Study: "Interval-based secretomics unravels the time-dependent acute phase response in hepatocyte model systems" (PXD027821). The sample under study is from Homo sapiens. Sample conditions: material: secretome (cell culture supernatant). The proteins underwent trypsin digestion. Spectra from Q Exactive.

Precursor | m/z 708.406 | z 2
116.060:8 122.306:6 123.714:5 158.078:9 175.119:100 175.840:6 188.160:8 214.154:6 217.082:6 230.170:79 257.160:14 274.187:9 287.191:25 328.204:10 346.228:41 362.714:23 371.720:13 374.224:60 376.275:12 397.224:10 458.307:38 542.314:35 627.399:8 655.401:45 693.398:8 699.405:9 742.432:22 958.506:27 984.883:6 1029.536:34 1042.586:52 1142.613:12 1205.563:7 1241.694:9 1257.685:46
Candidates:
  (tmt)-GSPALSSEALVR [0.99]
Modifications: a TMT 6/10/11-plex tag on the N-terminus
Calculated mass: 1414.7983 Da
Matched intensity: 77%
Cleavages seen: 9 of 11
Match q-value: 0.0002
Precursor neutral mass: 1414.797 Da
Stretches of unproven order: P3-A4, S7-E8
Peaks accounted for:
175.119 y_1
274.187 y_2
458.307 y_4
1042.586 y_10
287.191 b_1
374.224 b_2
542.314 b_4
655.401 b_5
742.432 b_6
958.506 b_8
1029.536 b_9
1142.613 b_10
1241.694 b_11
257.160 y_2-NH3
346.228 a_2
627.399 a_5
699.405 precursor-H2O^2
217.082 internal SE
230.170 intact tag